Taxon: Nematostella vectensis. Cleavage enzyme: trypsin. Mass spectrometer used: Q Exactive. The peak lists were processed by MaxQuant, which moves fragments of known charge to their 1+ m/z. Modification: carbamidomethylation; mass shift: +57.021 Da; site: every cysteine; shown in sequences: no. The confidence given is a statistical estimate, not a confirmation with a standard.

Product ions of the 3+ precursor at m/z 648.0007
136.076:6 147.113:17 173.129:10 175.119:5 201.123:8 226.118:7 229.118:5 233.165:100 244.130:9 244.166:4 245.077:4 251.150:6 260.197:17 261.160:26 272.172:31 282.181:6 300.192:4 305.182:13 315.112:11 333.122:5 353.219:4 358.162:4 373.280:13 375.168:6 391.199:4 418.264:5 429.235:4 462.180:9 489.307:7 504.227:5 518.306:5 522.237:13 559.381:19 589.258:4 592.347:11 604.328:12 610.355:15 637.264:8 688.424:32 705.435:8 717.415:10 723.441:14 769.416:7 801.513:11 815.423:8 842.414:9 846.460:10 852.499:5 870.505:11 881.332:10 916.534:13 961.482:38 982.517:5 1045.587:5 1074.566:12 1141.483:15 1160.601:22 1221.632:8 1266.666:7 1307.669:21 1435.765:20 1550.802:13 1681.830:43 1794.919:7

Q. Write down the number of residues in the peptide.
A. Residue count: 16.

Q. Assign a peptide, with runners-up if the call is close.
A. FIMDKFDEDIESVLIK [high]

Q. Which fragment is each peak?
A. y1 = 147.113 | internal-DI-CO = 201.123 | internal-DI = 229.118 | a2 = 233.165 | internal-DK = 244.130 | internal-DE = 245.077 | y2 = 260.197 | b2 = 261.160 | internal-SVL-H2O = 282.181 | internal-SVL = 300.192 | internal-EDI = 358.162 | y3 = 373.280 | internal-MDK = 375.168 | internal-DKF = 391.199 | internal-IESV = 429.235 | internal-MDKF = 522.237 | y5 = 559.381 | y6 = 688.424 | y7 = 801.513 | y8 = 916.534 | y9 = 1045.587 | b9 = 1141.483 | y10 = 1160.601 | y11 = 1307.669 | y12 = 1435.765 | y13 = 1550.802 | y14 = 1681.830 | y15 = 1794.919

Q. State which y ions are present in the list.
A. y1, y2, y3, y5, y6, y7, y8, y9, y10, y11, y12, y13, y14 and y15.

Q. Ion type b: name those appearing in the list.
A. b2 and b9.